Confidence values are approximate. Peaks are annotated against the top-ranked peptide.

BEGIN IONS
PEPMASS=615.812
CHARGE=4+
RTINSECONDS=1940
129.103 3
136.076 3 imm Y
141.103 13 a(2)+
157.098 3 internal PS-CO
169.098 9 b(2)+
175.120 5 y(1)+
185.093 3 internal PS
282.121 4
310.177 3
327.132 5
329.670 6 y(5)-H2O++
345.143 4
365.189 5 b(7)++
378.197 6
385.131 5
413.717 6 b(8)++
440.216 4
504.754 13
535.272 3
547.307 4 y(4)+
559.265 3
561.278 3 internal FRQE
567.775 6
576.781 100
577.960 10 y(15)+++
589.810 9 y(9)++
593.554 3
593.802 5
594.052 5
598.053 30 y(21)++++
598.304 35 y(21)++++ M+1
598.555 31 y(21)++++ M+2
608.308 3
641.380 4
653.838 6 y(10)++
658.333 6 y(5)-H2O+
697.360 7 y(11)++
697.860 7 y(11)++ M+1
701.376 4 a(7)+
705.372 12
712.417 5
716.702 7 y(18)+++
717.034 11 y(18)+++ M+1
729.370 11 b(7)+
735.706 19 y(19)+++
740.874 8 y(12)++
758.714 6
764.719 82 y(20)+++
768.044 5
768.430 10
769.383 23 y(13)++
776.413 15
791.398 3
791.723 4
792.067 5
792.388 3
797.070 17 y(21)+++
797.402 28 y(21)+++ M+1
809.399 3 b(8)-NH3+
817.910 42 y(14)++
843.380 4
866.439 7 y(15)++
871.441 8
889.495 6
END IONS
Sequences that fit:
1) APSGPRYPPGSSQAFRQEMLQR	confident
Modifications: none; Calculated monoisotopic mass: 2459.2128 Da; From protein: Beta-1,4-galactosyltransferase 3 (B4GALT3, O60512); Position in protein: 351-372; Organism: Homo sapiens; Measured neutral mass: 2459.219 Da; Residues whose order the peaks leave open: P5-Y7, A14-E18, M19-Q21

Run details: Species of origin: Homo sapiens. The digestion used trypsin. Frag. method: HCD.